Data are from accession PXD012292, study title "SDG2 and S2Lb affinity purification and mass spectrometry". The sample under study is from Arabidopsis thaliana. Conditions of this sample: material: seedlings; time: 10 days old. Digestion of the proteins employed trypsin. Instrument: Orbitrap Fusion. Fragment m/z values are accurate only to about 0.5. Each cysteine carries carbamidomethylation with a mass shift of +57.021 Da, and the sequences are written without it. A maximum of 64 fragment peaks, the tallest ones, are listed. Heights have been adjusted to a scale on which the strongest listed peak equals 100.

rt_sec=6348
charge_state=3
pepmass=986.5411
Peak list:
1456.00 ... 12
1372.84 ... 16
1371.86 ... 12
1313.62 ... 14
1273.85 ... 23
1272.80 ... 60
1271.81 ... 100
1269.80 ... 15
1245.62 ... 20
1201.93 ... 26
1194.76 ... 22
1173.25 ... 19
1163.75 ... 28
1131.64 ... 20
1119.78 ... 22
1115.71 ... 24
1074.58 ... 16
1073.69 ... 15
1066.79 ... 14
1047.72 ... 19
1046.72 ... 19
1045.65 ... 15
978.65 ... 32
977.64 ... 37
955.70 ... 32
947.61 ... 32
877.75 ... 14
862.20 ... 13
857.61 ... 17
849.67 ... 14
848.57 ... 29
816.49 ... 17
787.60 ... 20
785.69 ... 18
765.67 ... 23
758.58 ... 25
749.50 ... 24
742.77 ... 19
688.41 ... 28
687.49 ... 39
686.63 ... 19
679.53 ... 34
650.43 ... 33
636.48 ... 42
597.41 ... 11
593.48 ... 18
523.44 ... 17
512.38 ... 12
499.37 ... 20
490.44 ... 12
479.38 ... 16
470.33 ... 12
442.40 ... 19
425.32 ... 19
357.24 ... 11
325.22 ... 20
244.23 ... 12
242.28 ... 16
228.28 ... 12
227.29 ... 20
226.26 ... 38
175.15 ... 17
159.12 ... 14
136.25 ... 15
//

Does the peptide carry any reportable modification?
No, nothing to report.

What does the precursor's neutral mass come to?
It is 2956.601 Da, since (m/z − 1.00728) × 3 gives that value.

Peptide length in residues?
It has 29 residues.

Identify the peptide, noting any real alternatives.
- LQDIFAQLGSQSTIALPQVVVVGSQSSGK, 99%

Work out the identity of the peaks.
1271.81: y13; 1272.80: y13 isotope; 636.48: y13^2; 977.64: y20-H2O^2; 650.43: y7; 947.61: y10; 848.57: y9; 749.50: y8; 787.60: b15^2; 1046.72: y11; 442.40: a4; 593.48: y6; 816.49: b7; 1372.84: b13-NH3; 242.28: b2; 1045.65: a10; 1073.69: b10; 849.67: y9 isotope; 1456.00: y15; 470.33: b4; 1371.86: b13-H2O; 357.24: b3

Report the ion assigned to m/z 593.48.
m/z 593.48 is assigned as y6, that is, the last 6 residues (SQSSGK), charge 1+.

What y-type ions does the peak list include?
y6, y7, y8, y9, y10, y11, y13 and y15.